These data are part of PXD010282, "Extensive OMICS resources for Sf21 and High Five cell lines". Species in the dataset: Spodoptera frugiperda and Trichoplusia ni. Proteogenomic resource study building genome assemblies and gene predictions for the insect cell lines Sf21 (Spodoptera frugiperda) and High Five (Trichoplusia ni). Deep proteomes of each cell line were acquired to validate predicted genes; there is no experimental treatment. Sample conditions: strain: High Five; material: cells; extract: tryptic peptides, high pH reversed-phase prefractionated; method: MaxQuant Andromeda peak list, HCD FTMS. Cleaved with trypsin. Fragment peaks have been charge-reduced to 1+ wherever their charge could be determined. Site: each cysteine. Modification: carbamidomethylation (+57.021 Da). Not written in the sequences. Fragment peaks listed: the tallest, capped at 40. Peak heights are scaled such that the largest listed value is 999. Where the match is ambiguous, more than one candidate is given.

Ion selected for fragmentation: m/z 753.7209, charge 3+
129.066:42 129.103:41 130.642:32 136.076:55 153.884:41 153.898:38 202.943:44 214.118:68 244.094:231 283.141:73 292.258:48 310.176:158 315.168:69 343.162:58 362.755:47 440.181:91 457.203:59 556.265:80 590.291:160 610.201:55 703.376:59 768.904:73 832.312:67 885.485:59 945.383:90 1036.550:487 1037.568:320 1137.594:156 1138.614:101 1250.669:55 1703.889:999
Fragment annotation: 590.29 [y6], 703.38 [y7 +L], 1036.55 [y10 +PVH], 1137.59 [y11 +T], 1250.67 [y12 +L], 1703.89 [y17], 129.07 [b2 +GA], 244.09 [b3 +D], 343.16 [b4 +V], 457.20 [b5 +N], 556.27 [b6 +V], 440.18 [b5-NH3], 315.17 [a4], 214.12 [int(VN)], 283.14 [int(PAN)]
Rank 1: GADVNVPANNGLTPVHLAASEGR (0.90)
Molecular formula: C95H155N31O33
Precursor error: +0.2 ppm
Intensity explained: 68%
Bond coverage: 10 of 22
Neutral mass: 2258.141 Da